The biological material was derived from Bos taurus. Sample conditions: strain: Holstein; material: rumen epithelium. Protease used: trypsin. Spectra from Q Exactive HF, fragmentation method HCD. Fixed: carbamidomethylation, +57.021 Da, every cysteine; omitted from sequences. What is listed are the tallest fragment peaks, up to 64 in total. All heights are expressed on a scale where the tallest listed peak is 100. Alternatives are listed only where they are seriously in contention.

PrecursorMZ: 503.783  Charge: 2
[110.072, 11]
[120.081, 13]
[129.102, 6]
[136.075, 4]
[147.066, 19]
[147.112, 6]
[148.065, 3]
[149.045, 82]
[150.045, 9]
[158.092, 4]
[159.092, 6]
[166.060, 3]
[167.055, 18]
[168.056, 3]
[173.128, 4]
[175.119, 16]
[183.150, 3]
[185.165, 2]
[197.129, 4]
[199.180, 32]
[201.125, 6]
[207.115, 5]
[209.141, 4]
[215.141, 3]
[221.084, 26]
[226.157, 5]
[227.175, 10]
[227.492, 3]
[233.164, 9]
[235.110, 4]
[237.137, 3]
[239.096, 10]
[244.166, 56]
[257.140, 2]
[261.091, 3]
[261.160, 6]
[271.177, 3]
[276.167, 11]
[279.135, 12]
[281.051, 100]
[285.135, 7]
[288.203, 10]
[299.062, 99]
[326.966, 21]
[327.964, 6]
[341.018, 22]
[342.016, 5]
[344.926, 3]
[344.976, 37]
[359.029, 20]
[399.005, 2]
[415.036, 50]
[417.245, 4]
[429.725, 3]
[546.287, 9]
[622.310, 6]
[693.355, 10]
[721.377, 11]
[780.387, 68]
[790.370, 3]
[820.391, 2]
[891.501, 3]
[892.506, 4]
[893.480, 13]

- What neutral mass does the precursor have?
  Applying (m/z − 1.00728) × 2 yields 1005.551 Da.

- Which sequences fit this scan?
  1) LLSFEELR (prob. 0.99)

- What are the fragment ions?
  immonium F 120.08
y1-NH3 158.09
y1 175.12
a2 199.18
b2 227.18
y2-NH3 271.18
y2 288.20
y3 417.25
y4 546.29
y5 693.36
y6 780.39
y7 893.48